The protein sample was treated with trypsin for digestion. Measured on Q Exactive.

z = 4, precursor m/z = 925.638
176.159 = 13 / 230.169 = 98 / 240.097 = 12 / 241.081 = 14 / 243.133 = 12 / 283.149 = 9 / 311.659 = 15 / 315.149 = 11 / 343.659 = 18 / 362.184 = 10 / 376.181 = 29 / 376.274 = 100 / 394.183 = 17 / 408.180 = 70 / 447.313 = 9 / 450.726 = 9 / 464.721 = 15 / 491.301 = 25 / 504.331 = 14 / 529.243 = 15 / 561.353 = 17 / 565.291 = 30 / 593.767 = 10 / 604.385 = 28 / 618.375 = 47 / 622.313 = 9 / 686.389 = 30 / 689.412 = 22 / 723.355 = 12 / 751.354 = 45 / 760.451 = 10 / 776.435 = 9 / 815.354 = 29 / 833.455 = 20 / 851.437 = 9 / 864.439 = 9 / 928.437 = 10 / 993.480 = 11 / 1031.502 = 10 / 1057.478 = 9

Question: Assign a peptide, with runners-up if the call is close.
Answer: (+229.16)-M(+15.99)HDGELEEQEEDDEK(+229.16)S(+79.97)DS(+79.97)EGGDLDK(+229.16)
Estimated probability: 0.99
Other contenders: -

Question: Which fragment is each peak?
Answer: whole tag 230.17; int EL 243.13; b(3)++ 315.15; b(4)++ 343.66; y(1)+ 376.27; b(5)++ 408.18; b(6)++ 464.72; y(2)+ 491.30; b(7)++ 529.24; b(3)-CH4SO+ 565.29; b(8)++ 593.77; y(3)+ 604.39; b(4)-CH4SO+ 622.31; b(5)-CH4SO+ 751.35; y(5)+ 776.44; b(5)+ 815.35; y(6)+ 833.46; b(6)-CH4SO+ 864.44; b(6)+ 928.44; b(7)-CH4SO+ 993.48; b(7)+ 1057.48

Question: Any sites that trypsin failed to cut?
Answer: The number of missed sites is 1: after K15.

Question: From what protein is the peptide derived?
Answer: Midasin (MDN1, Q9NU22), residues 4737 to 4761.

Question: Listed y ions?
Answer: y1, y2, y3, y5 and y6.

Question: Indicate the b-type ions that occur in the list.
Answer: b3, b4, b5, b6, b7 and b8.